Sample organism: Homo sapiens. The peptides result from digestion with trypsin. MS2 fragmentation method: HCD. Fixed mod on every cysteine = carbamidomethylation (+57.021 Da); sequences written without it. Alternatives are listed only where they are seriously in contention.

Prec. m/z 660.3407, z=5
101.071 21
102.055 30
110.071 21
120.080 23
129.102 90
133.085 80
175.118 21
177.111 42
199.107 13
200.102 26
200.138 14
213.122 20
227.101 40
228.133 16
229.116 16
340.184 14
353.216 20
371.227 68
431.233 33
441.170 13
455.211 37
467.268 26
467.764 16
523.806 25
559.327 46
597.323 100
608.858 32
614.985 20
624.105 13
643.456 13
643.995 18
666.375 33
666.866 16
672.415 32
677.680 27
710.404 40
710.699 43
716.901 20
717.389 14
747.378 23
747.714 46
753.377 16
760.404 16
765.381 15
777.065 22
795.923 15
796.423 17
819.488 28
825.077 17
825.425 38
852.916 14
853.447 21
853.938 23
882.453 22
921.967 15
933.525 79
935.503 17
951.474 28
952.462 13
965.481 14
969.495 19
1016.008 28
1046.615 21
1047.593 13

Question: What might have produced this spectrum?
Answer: KIEPELDGSAQVTSHDASTN(deam)GLINFIKQQR
Match confidence: secure

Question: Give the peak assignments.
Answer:
175.118,y1
431.233,y3
559.327,y4
672.415,y5
819.488,y6
933.525,y7
467.268,y7^2
1046.615,y8
523.806,y8^2
608.858,y10^2
666.375,y11^2
716.901,y12^2
760.404,y13^2
795.923,y14^2
853.447,y15^2
921.967,y16^2
614.985,y16^3
965.481,y17^2
643.995,y17^3
1016.008,y18^2
677.680,y18^3
710.699,y19^3
753.377,y20^3
777.065,y21^3
825.077,y23^3
371.227,b3
597.323,b5
710.404,b6
825.425,b7
882.453,b8
969.495,b9
353.216,b3-H2O
177.111,b3-H2O^2
951.474,b9-H2O
952.462,b9-NH3
199.107,internal EP-CO
200.102,internal AQ
200.138,internal QV-CO
227.101,internal EP
228.133,internal QV
229.116,internal LD
340.184,internal IEP
441.170,internal TSHD
455.211,internal PELD
101.071,imm. Q
102.055,imm. E
110.071,imm. H
120.080,imm. F
796.423,y14^2 13C